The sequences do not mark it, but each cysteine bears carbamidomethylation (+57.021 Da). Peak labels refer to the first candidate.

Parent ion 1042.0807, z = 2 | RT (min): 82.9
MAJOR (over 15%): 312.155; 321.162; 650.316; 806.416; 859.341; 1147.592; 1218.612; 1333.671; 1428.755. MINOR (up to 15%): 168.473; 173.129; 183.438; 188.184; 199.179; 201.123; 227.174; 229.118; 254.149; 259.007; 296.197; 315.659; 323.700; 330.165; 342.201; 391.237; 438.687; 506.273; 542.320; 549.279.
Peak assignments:
a2: 199.179
b2: 227.174
internal-LDT-H2O: 312.155
internal-LDT: 330.165
internal-ILD: 342.201
y15-NH3^2: 806.416
y11: 1218.612
y13: 1428.755
Candidate: IILDTVPILEEAGETLTQK
Reliability: uncertain, 60%
Neutral mass: 2082.147 Da

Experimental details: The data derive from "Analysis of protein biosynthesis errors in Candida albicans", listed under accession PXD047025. The sample is from Candida albicans. Sample details: strain: T0; genotype: wild type; material: cells; medium: YPD; time: exponential phase (OD 1.0-1.5). enzyme=trypsin. Analysis was carried out on Q Exactive.